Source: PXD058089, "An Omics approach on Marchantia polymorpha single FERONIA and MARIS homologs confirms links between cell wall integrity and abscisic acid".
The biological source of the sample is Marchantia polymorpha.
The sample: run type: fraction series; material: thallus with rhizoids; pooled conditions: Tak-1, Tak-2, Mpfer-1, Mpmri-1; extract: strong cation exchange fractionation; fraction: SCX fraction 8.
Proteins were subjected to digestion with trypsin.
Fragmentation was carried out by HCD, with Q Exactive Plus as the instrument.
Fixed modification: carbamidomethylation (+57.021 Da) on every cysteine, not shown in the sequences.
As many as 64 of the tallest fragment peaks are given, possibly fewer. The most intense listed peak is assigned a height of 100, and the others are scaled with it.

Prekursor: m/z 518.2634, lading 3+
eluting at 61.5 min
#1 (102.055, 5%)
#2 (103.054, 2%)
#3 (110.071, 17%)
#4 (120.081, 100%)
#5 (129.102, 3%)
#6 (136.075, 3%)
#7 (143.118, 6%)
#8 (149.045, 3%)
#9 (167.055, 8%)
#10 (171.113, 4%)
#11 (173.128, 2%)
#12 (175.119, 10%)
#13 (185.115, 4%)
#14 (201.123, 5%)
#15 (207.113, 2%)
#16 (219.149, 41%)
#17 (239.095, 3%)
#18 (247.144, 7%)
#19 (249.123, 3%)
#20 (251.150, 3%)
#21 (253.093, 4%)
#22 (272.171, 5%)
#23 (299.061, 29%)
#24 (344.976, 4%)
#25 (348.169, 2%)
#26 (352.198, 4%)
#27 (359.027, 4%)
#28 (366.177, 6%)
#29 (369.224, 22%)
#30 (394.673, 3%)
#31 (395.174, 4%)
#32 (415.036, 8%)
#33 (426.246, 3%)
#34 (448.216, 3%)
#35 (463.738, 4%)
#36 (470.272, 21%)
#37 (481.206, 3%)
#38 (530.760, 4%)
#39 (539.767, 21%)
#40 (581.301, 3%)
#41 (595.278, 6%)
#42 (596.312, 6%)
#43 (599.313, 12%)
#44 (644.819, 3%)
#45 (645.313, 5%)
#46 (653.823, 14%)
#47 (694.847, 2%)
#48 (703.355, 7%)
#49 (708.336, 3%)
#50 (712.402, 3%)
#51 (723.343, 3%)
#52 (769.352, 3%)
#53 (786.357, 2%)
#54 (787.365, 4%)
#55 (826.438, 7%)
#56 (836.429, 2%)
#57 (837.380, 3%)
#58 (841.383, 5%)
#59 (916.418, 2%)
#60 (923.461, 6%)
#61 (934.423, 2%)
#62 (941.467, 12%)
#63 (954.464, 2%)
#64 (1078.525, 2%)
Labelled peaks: 175.119: y1, 272.171: y2, 369.224: y3, 185.115: y3++, 470.272: y4, 599.313: y5, 712.402: y6, 826.438: y7, 941.467: y8, 1078.525: y9, 539.767: y9++, 596.312: y10++, 653.823: y11++, 703.355: y12++, 247.144: b2, 841.383: b7, 954.464: b8, 352.198: y3-NH3, 581.301: y5-H2O, 923.461: y8-H2O, 530.760: y9-H2O++, 644.819: y11-H2O++, 645.313: y11-NH3++, 694.847: y12-NH3++, 219.149: a2, 251.150: internal IH, 253.093: internal HD, 366.177: internal DIH, 481.206: internal DIHD, 102.055: immonium E, 110.071: immonium H, 120.081: immonium F
Candidate: FVDIHDNLETPPR [secure, 99%]
Chemical formula: C69H105N19O22 | Theoretical neutral mass: 1551.7682 Da | Mass error: +0.1 ppm | Share of listed intensity explained: 72% | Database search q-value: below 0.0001 | Order not fixed by the main ion series: none